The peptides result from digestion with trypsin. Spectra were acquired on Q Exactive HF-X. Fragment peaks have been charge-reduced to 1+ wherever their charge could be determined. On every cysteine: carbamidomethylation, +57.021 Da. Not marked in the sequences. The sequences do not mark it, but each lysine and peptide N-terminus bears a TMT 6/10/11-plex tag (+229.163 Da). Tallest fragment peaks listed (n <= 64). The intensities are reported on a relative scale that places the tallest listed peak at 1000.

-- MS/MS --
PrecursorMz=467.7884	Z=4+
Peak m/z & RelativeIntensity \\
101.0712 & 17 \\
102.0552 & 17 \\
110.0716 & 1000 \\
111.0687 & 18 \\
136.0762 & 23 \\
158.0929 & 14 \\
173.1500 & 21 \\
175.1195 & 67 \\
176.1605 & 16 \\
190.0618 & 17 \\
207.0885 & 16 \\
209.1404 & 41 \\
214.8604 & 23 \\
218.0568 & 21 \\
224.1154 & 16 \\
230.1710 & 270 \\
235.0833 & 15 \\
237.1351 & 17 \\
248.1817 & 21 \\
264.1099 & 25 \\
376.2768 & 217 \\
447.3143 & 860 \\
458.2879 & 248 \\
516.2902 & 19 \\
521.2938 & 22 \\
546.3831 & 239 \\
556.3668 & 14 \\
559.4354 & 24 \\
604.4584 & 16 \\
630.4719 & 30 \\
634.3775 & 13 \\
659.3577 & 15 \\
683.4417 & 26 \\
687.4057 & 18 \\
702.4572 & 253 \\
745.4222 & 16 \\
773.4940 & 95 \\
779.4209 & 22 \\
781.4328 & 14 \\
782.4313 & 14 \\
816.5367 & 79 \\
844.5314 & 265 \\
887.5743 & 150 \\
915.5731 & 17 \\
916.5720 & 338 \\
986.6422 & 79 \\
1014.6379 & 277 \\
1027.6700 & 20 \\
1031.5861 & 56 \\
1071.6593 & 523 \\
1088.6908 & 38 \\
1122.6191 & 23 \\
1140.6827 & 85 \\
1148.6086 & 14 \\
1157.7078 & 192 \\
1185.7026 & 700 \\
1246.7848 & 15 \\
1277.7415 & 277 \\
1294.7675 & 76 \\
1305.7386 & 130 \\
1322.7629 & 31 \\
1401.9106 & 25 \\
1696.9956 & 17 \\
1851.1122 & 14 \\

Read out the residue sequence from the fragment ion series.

Taking the precursor at m/z 467.7884 with its charge of 4+, we get a neutral mass of 1867.124 Da.

The y ladder begins at 19.018 (water plus a proton) and is read from the C-terminus:
y1 376.2768: +357.2590 = K(+229.16)
y2 447.3143: +71.0375 = A
y3 546.3831: +99.0688 = V
y4 683.4417: +137.0586 = H
Taking the last y ion from MH+ leaves 1184.69 = an unread stretch

b ladder, read from the N-terminal end, beginning with a proton (1.007):
b2 702.4572: +701.4499 = tentatively D + K(+229.16), after taking off the terminal +229.16, order unknown
b3 773.4940: +71.0368 = A
b4 844.5314: +71.0374 = A
b5 915.5731: +71.0417 = A
b6 1014.6379: +99.0648 = V
b7 1071.6593: +57.0214 = G
b8 1185.7026: +114.0433 = N
b9 1322.7629: +137.0603 = H
Last b ion to whole peptide (MH+, less water): 527.36 = an unread stretch

Reading, N- to C-terminus: <701.4499>AAAVGNHVAK (unresolved stretches are given as masses).

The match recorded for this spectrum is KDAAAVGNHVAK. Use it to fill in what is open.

The gap of 701.4499 is (tmt)-K(tmt)D, calculated 701.448.
Peptide mass: 1867.125 Da (calculated).

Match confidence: 0.99
Fragment matches: 376.2768 is y1 +K, 447.3143 is y2 +A, 546.3831 is y3 +V, 683.4417 is y4 +H, 702.4572 is b2 +KD, 773.4940 is b3 +A, 844.5314 is b4 +A, 915.5731 is b5 +A, 458.2879 is b5++, 1014.6379 is b6 +V, 1071.6593 is b7 +G, 1185.7026 is b8 +N, 1322.7629 is b9 +H, 1305.7386 is b9-NH3, 559.4354 is a1, 816.5367 is a4, 887.5743 is a5, 986.6422 is a6, 1157.7078 is a8, 1294.7675 is a9, 209.1404 is int(HV-CO), 237.1351 is int(HV), 110.0716 is imm. H, 230.1710 is tag ion